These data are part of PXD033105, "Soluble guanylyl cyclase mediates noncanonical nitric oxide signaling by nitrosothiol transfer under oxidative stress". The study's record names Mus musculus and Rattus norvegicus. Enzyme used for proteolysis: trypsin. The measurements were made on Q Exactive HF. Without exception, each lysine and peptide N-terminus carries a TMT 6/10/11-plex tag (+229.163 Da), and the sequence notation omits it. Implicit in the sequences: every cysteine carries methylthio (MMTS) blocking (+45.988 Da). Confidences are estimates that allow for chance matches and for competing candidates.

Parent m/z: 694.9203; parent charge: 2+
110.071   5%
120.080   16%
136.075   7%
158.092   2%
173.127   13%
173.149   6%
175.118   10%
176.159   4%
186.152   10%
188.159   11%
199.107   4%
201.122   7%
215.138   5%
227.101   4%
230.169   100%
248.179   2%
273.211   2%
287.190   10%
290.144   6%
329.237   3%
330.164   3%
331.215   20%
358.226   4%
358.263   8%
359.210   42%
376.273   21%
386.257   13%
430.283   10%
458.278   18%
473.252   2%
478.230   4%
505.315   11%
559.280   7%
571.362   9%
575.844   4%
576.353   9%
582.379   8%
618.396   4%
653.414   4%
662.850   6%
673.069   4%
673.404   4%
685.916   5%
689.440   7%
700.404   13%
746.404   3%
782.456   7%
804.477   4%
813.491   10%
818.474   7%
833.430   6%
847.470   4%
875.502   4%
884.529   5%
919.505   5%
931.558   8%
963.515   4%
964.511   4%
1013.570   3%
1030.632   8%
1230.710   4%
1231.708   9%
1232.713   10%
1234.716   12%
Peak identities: 376.273 (y1 +K), 505.315 (y2 +E), 576.353 (y3 +A), 689.440 (y4 +I), 818.474 (y5 +E), 931.558 (y6 +I), 1030.632 (y7 +V), 359.210 (b1 +E), 458.278 (b2 +V), 571.362 (b3 +I), 700.404 (b4 +E), 813.491 (b5 +I), 884.529 (b6 +A), 1013.570 (b7 +E), 358.263 (y1-H2O), 331.215 (a1), 430.283 (a2), 685.916 (parent-H2O²⁺), 230.169 (intact tag)
Potential peptides: {"EVIEIAEK": 0.99}
Monoisotopic mass: 1387.8328 Da; Precursor error: -4.9 ppm; Share of listed intensity explained: 53%; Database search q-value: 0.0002; Species: Rattus norvegicus